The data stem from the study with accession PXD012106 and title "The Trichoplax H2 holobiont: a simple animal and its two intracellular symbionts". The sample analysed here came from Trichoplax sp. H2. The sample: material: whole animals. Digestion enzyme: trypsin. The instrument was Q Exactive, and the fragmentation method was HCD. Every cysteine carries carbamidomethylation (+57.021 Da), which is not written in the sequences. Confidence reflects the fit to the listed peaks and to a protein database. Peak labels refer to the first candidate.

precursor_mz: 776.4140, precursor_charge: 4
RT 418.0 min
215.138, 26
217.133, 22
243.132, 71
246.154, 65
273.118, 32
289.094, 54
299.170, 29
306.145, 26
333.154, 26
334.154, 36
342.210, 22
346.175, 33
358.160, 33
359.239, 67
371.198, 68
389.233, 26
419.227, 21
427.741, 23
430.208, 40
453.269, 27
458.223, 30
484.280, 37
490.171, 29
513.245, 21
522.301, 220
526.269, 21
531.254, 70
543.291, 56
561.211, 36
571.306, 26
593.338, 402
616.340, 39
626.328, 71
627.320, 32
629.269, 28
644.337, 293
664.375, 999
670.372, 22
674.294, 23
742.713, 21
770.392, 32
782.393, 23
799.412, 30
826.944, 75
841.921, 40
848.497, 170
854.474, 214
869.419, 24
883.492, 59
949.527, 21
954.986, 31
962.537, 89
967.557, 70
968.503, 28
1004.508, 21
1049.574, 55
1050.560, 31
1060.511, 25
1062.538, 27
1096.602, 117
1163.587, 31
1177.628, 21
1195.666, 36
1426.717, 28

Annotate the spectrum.
246.154 -> y2 +AR, 359.239 -> y3 +L, 522.301 -> y4 +Y, 593.338 -> y5 +A, 664.375 -> y6 +A, 389.233 -> y7++ +I, 848.497 -> y8 +A, 962.537 -> y9 +N, 1049.574 -> y10 +S, 1177.628 -> y11 +Q, 346.175 -> b3 +TPF, 531.254 -> b5 +GQ, 644.337 -> b6 +L, 854.474 -> b8 +PI, 967.557 -> b9 +L, 1096.602 -> b10 +E, 1195.666 -> b11 +V, 826.944 -> b15++, 883.492 -> b16++ +L, 1163.587 -> b21++, 342.210 -> y3-NH3, 513.245 -> b5-H2O, 626.328 -> b6-H2O, 954.986 -> b17-NH3++, 1062.538 -> b19-NH3++, 616.340 -> a6, 215.138 -> int. LE-CO, 243.132 -> int. LE, 273.118 -> int. SNA, 289.094 -> int. CQ, 299.170 -> int. GQL, 306.145 -> int. AAY, 333.154 -> int. FGQ, 419.227 -> int. IAAY, 430.208 -> int. PFGQ, 453.269 -> int. PILE, 458.223 -> int. VDDK, 490.171 -> int. CQSN, 543.291 -> int. PFGQL

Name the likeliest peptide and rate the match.
TPFGQLPILEVDDKVLCQSNAIAAYLAR, firm, 99%

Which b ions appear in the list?
b3, b5, b6, b8, b9, b10, b11, b15, b16 and b21.

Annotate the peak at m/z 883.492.
The ion at m/z 883.492 is b16++, corresponding to the first 16 residues (TPFGQLPILEVDDKVL), charge 2+.